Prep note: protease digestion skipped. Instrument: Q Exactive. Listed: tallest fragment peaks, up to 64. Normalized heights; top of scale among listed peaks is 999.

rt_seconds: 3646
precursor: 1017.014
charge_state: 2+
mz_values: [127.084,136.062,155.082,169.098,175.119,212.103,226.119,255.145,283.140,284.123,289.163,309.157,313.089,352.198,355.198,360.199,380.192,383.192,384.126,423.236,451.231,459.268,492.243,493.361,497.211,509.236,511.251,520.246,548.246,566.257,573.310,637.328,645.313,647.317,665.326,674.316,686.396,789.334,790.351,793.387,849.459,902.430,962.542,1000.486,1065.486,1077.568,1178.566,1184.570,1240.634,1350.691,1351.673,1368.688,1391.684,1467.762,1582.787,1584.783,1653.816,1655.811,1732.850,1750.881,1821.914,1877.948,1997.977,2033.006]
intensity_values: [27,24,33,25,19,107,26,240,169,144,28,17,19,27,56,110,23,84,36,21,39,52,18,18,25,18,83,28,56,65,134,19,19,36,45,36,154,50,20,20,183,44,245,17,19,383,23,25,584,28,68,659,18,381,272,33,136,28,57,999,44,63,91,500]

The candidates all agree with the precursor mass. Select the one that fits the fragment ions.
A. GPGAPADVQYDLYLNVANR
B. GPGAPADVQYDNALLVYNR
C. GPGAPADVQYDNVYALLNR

A (GPGAPADVQYDLYLNVANR). In terms of matched b and y ions, the counts are 24 for A, 19 for B and 19 for C.

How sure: near certain, 99%
Peak annotations:
m/z 127.084: a2
m/z 155.082: b2
m/z 169.098: int(AP)
m/z 175.119: y1
m/z 212.103: b3
m/z 226.119: int(PGA)
m/z 255.145: a4
m/z 283.140: b4
m/z 284.123: int(PAD)
m/z 289.163: y2
m/z 352.198: a5
m/z 360.199: y3
m/z 380.192: b5
m/z 383.192: int(PADV)
m/z 423.236: a6
m/z 451.231: b6
m/z 459.268: y4
m/z 509.236: int(PGAPAD)
m/z 511.251: int(PADVQ)
m/z 548.246: b7-H2O
m/z 566.257: b7
m/z 573.310: y5
m/z 637.328: a8
m/z 647.317: b8-H2O
m/z 665.326: b8
m/z 674.316: int(PADVQY)
m/z 686.396: y6
m/z 793.387: b9
m/z 849.459: y7
m/z 962.542: y8
m/z 1077.568: y9
m/z 1240.634: y10
m/z 1350.691: y11-H2O
m/z 1351.673: y11-NH3
m/z 1368.688: y11
m/z 1467.762: y12
m/z 1582.787: y13
m/z 1653.816: y14
m/z 1655.811: b16-H2O
m/z 1750.881: y15
m/z 1821.914: y16
m/z 2033.006: precursor